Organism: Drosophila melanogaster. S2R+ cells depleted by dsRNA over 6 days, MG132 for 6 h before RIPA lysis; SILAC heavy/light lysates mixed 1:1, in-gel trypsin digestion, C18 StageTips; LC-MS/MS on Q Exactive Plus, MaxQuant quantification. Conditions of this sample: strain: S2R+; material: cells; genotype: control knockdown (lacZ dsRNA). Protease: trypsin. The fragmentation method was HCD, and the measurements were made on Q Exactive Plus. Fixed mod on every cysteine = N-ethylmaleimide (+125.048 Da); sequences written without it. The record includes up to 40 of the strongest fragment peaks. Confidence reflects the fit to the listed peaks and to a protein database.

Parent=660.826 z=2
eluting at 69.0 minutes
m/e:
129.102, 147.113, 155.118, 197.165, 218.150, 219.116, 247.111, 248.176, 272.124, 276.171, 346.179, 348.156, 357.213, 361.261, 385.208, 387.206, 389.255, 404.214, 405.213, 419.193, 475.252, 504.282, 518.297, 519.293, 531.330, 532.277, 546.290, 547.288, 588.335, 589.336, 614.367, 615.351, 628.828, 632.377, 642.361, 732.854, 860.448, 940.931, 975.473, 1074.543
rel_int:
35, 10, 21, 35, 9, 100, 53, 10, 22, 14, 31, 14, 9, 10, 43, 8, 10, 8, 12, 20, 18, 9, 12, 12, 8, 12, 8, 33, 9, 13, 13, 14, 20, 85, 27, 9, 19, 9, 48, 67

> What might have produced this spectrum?
M[Oxidation]VVDSNALAQEK
Match confidence: 99%

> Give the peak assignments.
147.113 is y(1), 404.214 is y(3), 475.252 is y(4), 588.335 is y(5), 860.448 is y(8), 975.473 is y(9), 1074.543 is y(10), 247.111 is b(2), 346.179 is b(3), 129.102 is y(1)-18, 219.116 is a(2), 628.828 is precursor-64^2+

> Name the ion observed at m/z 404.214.
The ion observed at m/z 404.214 is y(3). It represents the last 3 residues (QEK), charge 1+.

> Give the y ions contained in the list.
y1, y3, y4, y5, y8, y9 and y10.